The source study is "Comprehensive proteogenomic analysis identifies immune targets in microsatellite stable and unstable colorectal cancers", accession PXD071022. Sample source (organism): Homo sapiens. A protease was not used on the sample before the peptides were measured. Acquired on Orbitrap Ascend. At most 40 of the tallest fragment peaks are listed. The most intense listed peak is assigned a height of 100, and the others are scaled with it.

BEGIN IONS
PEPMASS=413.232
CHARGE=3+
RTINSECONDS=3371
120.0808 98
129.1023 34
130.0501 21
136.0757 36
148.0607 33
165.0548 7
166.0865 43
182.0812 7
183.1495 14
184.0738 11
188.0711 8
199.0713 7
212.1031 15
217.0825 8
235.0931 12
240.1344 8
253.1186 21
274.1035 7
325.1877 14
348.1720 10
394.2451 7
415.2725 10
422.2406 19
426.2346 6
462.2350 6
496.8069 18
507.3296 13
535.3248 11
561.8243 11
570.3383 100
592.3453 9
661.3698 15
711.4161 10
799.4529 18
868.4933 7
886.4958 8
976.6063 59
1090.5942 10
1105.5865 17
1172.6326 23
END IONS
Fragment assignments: 166.0865 (y1 +F), 253.1186 (y2 +S), 799.4529 (b7), 886.4958 (b8 +S), 868.4933 (b8-H2O), 120.0808 (imm F)
Suggested sequence: KSKVLNESVSF
Match confidence: 0.90
Mods: none | Calculated mass: 1236.6714 Da | Explained intensity: 25% | Cleavages seen: 4 of 10 | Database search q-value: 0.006 | Protein match: 2'-5'-oligoadenylate synthase 2 (OAS2, P29728) | Residues: 470-480 | Species: Homo sapiens | Neutral mass: 1236.674 Da